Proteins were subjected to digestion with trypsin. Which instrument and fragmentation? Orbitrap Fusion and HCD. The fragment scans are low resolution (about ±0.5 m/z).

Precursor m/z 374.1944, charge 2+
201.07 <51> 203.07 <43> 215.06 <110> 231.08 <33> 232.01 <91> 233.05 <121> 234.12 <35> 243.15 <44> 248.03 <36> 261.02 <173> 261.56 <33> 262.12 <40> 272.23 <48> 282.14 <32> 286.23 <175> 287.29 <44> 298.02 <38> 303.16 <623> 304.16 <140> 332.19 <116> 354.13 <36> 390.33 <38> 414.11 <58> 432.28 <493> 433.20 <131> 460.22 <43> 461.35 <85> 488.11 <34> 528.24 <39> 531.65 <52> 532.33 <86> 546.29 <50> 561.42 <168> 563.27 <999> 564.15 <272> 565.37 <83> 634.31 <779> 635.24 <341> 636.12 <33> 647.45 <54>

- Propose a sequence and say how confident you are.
  LAMEAGR
Match confidence: 0.99

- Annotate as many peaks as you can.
  232.01 = y2+ +GR, 303.16 = y3+ +A, 432.28 = y4+ +E, 563.27 = y5+ +M, 282.14 = y5++, 634.31 = y6+ +A, 215.06 = y2-NH3+, 286.23 = y3-NH3+, 546.29 = y5-NH3+, 433.20 = y4+ 13C, 564.15 = y5+ 13C, 635.24 = y6+ 13C

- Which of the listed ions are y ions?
  y2, y3, y4, y5 and y6.

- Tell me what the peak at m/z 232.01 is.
  Peak at m/z 232.01, assigned y2+: the last 2 residues (GR), charge 1+.